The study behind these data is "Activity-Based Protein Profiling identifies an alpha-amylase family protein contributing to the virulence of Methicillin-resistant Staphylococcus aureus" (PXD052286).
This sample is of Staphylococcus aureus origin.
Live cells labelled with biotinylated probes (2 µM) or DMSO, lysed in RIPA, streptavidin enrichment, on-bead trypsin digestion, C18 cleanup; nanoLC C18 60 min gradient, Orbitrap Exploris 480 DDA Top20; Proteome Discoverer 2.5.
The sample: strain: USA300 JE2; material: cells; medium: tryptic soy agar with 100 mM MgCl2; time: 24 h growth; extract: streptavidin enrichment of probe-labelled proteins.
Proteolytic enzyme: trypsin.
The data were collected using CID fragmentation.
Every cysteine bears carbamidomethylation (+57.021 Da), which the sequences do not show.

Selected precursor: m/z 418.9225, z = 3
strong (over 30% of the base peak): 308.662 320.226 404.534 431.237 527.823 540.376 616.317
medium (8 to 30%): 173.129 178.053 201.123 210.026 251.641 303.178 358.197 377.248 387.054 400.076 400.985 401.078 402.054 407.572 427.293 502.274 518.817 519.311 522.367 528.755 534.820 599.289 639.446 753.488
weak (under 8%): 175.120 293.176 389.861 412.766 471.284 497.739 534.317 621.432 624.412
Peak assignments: y1 +R at 175.120, y2 +Q at 303.178, y3 +Q at 431.237, y4 +A at 502.274, y4 2+ at 251.641, y5 +N at 616.317, y5 2+ at 308.662, y6 2+ +V at 358.197, y8 2+ +IL at 471.284, y9 2+ +L at 527.823, b2 +TV at 201.123, b4 +LI at 427.293, b5 +L at 540.376, b6 +V at 639.446, b7 +N at 753.488, y5-NH3 at 599.289, y9-NH3 2+ at 519.311, b5-H2O at 522.367, b6-H2O at 621.432, a2 at 173.129
Peptide matches:
* TVLILVNAQQR, 99%
PTMs: none
Precursor mass error: +0.1 ppm
Explained intensity: 64%
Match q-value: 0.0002
Observed mass: 1253.746 Da